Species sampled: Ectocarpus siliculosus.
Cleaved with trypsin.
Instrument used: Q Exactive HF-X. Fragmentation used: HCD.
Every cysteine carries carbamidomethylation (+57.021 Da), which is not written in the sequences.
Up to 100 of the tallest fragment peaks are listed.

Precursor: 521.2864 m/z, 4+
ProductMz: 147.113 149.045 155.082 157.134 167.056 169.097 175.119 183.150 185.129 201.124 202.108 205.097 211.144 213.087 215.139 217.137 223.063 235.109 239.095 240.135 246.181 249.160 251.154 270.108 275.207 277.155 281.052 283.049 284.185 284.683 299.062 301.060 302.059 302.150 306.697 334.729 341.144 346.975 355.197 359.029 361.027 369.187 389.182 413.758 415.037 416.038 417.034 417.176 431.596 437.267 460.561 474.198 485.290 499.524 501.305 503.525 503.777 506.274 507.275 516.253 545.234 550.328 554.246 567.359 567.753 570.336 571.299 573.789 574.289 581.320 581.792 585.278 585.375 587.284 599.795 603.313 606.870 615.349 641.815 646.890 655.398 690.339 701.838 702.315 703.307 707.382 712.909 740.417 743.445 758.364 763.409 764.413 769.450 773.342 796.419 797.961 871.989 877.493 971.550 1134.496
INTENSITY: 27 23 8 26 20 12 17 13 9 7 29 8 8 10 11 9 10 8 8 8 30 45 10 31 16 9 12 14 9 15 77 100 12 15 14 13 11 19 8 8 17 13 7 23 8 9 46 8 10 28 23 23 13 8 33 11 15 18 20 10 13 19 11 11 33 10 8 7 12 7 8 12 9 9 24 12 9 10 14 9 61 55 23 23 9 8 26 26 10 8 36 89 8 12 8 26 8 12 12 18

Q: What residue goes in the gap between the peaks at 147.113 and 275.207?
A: It works out to 128.094, which fits lysine (K) (residue mass 128.095).

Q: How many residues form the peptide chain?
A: Its length is 19 residues.

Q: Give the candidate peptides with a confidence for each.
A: APGDFGIDPLKLDKNPEKK
Reliability: 99%

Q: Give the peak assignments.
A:
147.113 y1
169.097 b2
251.154 y4^2
270.108 int. PGD
275.207 y2
341.144 b4
355.197 int. PEK
417.176 int. PGDF
437.267 y11^3
474.198 int. PGDFG
501.305 y4
503.525 y18^4
503.777 y18^4 13C
545.234 b6
550.328 y9^2
587.284 int. PGDFGI
603.313 b17^3
606.870 y10^2
615.349 y5
646.890 y11-NH3^2
655.398 y11^2
712.909 y12^2
743.445 y6
769.450 y13^2
773.342 b8
797.961 y14^2
971.550 y8